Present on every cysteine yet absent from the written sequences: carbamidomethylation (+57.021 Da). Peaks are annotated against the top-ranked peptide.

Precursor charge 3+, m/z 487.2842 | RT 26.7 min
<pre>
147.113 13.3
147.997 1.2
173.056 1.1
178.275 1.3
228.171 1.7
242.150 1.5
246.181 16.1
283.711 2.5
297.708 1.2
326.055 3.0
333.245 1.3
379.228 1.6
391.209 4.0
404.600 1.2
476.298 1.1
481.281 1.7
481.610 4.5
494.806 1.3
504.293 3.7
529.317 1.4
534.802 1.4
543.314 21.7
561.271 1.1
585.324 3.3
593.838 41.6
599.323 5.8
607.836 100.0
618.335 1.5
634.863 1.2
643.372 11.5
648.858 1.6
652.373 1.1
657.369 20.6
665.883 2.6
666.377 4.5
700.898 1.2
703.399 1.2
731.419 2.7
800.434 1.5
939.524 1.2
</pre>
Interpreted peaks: y(1) +K at 147.113; y(2) +V at 246.181; y(6) at 703.399; y(11) 2+ at 652.373; b(3) +RAY at 391.209; b(4) +I at 504.293; b(6) 2+ +PR at 379.228; b(9) 2+ +TLN at 543.314; b(10) 2+ +E at 607.836; b(11) 2+ +V at 657.369; y(2)-H2O at 228.171; y(5)-NH3 at 585.324; y(8)-NH3 at 939.524; y(11)-H2O 2+ at 643.372; b(9)-NH3 2+ at 534.802; b(10)-NH3 2+ at 599.323; b(11)-NH3 2+ at 648.858; a(4) at 476.298; parent-H2O 3+ at 481.281; parent-NH3 3+ at 481.610
What it could be:
#1 RAYIPRTLNEVK - 99%
Modified residues: none | Backbone bonds with an ion: 7 of 11 | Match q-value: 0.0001 | Protein: Serine/threonine-protein kinase RIO1 (RIOK1, Q9BRS2) | Taxon: Homo sapiens | Observed mass: 1458.831 Da

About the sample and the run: Organisms in this study: Homo sapiens and Mus musculus. Conditions of this sample: genotype: JMJD5 wild type. Enzymatic digestion was performed using trypsin. Spectra were recorded on Orbitrap Fusion Lumos using HCD fragmentation.